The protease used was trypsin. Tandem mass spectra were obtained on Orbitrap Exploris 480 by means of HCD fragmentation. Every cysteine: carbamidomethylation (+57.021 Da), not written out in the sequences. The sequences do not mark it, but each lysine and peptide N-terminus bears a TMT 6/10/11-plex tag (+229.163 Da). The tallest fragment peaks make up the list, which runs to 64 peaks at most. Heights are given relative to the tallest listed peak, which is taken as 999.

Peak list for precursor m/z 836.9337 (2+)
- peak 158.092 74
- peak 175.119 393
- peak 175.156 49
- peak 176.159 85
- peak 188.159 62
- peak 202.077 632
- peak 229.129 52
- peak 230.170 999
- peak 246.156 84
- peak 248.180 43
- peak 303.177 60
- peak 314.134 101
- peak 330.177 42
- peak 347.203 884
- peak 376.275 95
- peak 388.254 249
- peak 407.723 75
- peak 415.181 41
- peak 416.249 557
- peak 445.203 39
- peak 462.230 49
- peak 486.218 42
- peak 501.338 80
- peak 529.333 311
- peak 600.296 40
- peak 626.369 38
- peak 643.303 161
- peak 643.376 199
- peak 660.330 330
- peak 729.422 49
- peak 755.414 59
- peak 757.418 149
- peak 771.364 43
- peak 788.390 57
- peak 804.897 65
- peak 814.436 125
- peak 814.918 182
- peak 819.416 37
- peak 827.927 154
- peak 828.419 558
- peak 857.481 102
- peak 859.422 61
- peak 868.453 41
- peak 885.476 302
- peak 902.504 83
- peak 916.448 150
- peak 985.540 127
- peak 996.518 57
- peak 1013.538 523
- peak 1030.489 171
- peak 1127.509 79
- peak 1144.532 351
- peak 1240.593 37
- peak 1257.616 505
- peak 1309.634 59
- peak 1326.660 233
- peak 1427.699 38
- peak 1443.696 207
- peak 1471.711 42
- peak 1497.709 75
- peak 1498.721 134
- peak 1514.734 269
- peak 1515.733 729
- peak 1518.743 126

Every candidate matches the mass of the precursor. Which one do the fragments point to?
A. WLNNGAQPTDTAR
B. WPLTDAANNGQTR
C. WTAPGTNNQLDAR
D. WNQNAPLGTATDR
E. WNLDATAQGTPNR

A, that is, WLNNGAQPTDTAR. The number of matched b and y ions is 20 for A, 4 for B, 6 for C, 5 for D and 6 for E.

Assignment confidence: very strong, 99%
Annotation: 175.119: y1, 246.156: y2, 347.203: y3, 462.230: y4, 660.330: y6, 788.390: y7, 859.422: y8, 916.448: y9, 1030.489: y10, 1144.532: y11, 1257.616: y12, 416.249: b1, 529.333: b2, 643.376: b3, 757.418: b4, 814.436: b5, 885.476: b6, 1013.538: b7, 1326.660: b10, 1427.699: b11, 158.092: y1-NH3, 229.129: y2-NH3, 330.177: y3-NH3, 445.203: y4-NH3, 643.303: y6-NH3, 771.364: y7-NH3, 1127.509: y11-NH3, 1240.593: y12-NH3, 868.453: b6-NH3, 1309.634: b10-NH3, 388.254: a1, 501.338: a2, 729.422: a4, 857.481: a6, 985.540: a7, 827.927: precursor-H2O²⁺, 828.419: precursor-NH3²⁺, 314.134: int(PTD), 415.181: int(PTDT), 486.218: int(PTDTA), 230.170: whole tag